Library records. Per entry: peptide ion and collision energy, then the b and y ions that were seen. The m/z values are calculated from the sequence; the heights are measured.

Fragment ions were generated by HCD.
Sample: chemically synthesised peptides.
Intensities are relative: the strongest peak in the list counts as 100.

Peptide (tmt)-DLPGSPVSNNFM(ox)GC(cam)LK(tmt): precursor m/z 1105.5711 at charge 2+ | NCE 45
345.197=100 (b1)|376.276=18 (y1)|458.281=23 (b2)|489.360=8 (y2)|555.334=4 (b3)|612.355=6 (b4)|649.390=3 (y3)|699.387=8 (b5)
706.412=7 (y4)|895.509=1 (b7)

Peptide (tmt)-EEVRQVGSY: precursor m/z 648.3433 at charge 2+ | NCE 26
182.081=24 (y1)|269.113=13 (y2)|359.213=25 (b1)|372.216=21 (b4++)|436.245=22 (b5++)|485.780=29 (b6++)|488.255=73 (b2)|514.290=21 (b7++)
557.806=53 (b8++)|587.324=23 (b3)|743.425=22 (b4)|808.431=100 (y7)|937.474=31 (y8)

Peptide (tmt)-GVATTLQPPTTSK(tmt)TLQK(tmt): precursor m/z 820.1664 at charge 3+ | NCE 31
287.192=3 (b1)|376.276=8 (y1)|386.260=8 (b2)|457.297=7 (b3)|504.334=4 (y2)|538.366=2 (y5++)|558.345=6 (b4)|581.882=3 (y6++)
617.418=3 (y3)|632.405=3 (y7++)|659.393=12 (b5)|682.929=1 (y8++)|718.466=6 (y4)|731.456=4 (y9++)|772.477=18 (b6)|779.982=100 (y10++)
844.011=8 (y11++)|871.017=6 (b13++)|900.535=57 (b7)|921.540=4 (b14++)|951.077=5 (y13++)|978.083=4 (b15++)|1001.601=5 (y14++)|1037.120=7 (y15++)
1042.112=6 (b16++)|1075.724=1 (y5)|1086.654=2 (y16++)|1162.756=3 (y6)|1263.804=2 (y7)|1364.851=2 (y8)|1461.904=5 (y9)|1558.957=12 (y10)

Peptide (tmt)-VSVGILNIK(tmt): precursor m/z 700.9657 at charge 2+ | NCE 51
329.239=85 (b1)|376.276=44 (y1)|416.271=100 (b2)|489.360=15 (y2)|515.339=30 (b3)|572.361=96 (b4)|603.403=10 (y3)|685.445=20 (b5)
716.487=5 (y4)|798.529=6 (b6)|886.592=1 (y6)|912.572=3 (b7)

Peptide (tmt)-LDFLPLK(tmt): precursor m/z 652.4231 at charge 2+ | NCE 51
343.254=13 (b1)|376.276=21 (y1)|458.281=100 (b2)|489.360=6 (y2)|586.413=14 (y3)|605.350=15 (b3)|718.434=3 (b4)

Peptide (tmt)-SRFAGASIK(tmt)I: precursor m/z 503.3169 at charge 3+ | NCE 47
132.102=9 (y1)|237.155=42 (b2++)|317.202=18 (b1)|346.208=4 (b4++)|374.719=8 (b5++)|410.237=9 (b6++)|453.753=37 (b7++)|473.303=13 (b2)
489.360=100 (y2)|510.295=7 (b8++)|596.374=5 (y9++)|602.444=17 (y3)|620.372=9 (b3)|689.476=25 (y4)|691.409=5 (b4)|748.430=10 (b5)
760.513=5 (y5)|817.534=11 (y6)|819.467=10 (b6)|906.500=39 (b7)|1019.584=16 (b8)

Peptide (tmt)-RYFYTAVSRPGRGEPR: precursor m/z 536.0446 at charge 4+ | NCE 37
175.119=23 (y1)|193.639=5 (b1++)|272.172=100 (y2)|275.171=2 (b2++)|348.705=2 (b3++)|370.876=1 (y10+++)|384.709=5 (y7++)|386.271=2 (b1)
428.237=1 (y12+++)|430.237=2 (b4++)|458.236=4 (y4)|458.589=6 (b9+++)|480.761=4 (b5++)|509.947=2 (b11+++)|516.279=10 (b6++)|561.981=4 (b12+++)
565.813=6 (b7++)|580.988=3 (b13+++)|591.329=3 (y11++)|609.329=23 (b8++)|624.002=39 (b14+++)|641.852=4 (y12++)|656.353=7 (b15+++)|687.380=2 (b9++)
723.384=2 (y13++)|768.411=2 (y7)

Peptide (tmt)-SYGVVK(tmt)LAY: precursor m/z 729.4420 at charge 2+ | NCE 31
317.202=18 (b1)|480.266=12 (b2)|537.287=9 (b3)|546.845=54 (b6++)|603.387=75 (b7++)|636.355=23 (b4)|638.905=100 (b8++)|723.460=24 (y4)
735.424=26 (b5)|822.529=19 (y5)|921.597=5 (y6)|978.619=26 (y7)|1141.682=23 (y8)

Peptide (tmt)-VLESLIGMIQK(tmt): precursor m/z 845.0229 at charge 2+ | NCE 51
329.239=100 (b1)|376.276=21 (y1)|442.323=47 (b2)|504.334=15 (y2)|571.365=73 (b3)|617.418=4 (y3)|658.397=61 (b4)|748.459=2 (y4)
771.481=18 (b5)|805.480=4 (y5)|884.565=5 (b6)|918.564=1 (y6)|941.587=6 (b7)

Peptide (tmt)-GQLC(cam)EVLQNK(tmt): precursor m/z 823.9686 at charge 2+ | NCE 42
287.192=59 (b1)|376.276=44 (y1)|415.250=100 (b2)|490.319=36 (y2)|528.334=34 (b3)|618.377=23 (y3)|688.365=28 (b4)|731.461=19 (y4)
817.408=71 (b5)|830.530=6 (y5)|916.476=30 (b6)|959.572=3 (y6)|1029.560=11 (b7)|1119.603=4 (y7)|1157.619=4 (b8)|1232.687=1 (y8)
1271.661=2 (b9)

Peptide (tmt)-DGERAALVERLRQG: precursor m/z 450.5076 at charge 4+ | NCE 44
204.098=13 (y2)|315.196=31 (y5++)|344.185=66 (b4++)|345.197=76 (b1)|360.199=21 (y3)|379.703=29 (b5++)|402.219=61 (b2)|415.222=100 (b6++)
423.590=9 (y11+++)|429.251=13 (y7++)|442.916=15 (b10+++)|466.604=11 (y12+++)|471.764=66 (b7++)|473.283=38 (y4)|480.610=4 (b11+++)|485.611=28 (y13+++)
485.793=26 (y8++)|521.312=53 (y9++)|531.261=36 (b3)|556.830=49 (y10++)|585.819=13 (b9++)|720.412=5 (b11++)|758.399=5 (b5)|798.463=5 (b12++)
829.437=5 (b6)|942.521=5 (b7)